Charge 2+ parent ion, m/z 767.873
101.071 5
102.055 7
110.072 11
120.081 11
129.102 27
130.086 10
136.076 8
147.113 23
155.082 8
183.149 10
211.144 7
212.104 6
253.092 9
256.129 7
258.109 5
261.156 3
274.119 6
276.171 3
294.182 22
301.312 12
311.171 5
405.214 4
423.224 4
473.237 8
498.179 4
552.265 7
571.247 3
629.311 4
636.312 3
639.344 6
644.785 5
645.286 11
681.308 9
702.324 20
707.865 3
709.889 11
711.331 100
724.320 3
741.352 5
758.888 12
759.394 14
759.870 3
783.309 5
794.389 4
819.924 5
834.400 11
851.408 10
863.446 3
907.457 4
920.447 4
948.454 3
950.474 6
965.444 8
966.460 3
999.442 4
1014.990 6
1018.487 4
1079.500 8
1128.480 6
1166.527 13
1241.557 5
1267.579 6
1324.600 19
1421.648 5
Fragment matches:
* 147.11 = y1+ +K
* 294.18 = y2+ +F
* 423.22 = y3+ +E
* 552.27 = y4+ +E
* 681.31 = y5+ +E
* 794.39 = y6+ +L
* 851.41 = y7+ +G
* 965.44 = y8+ +N
* 1079.50 = y9+ +N
* 1166.53 = y10+ +S
* 1267.58 = y11+ +T
* 1324.60 = y12+ +G
* 1421.65 = y13+ +P
* 711.33 = y13++
* 211.14 = b2+ +IP
* 741.35 = b8+
* 1241.56 = b12+
* 129.10 = y1-H2O+
* 130.09 = y1-NH3+
* 276.17 = y2-H2O+
* 405.21 = y3-H2O+
* 702.32 = y13-H2O++
* 724.32 = b8-NH3+
* 966.46 = b10-NH3+
* 183.15 = a2+
* 155.08 = PG internal
* 256.13 = PGT internal
* 571.25 = PGTSNN internal
* 102.06 = E immonium
* 120.08 = F immonium
Likeliest peptide: IPGTSNNGLEEEFK
Certainty: 99%
Monoisotopic mass: 1533.7311 Da
Share of listed intensity explained: 63%
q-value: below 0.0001
Order taken from the database: none

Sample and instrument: Biological source: Mus musculus. Peptides were produced with trypsin as the protease. Spectra were recorded on Q Exactive HF using HCD fragmentation.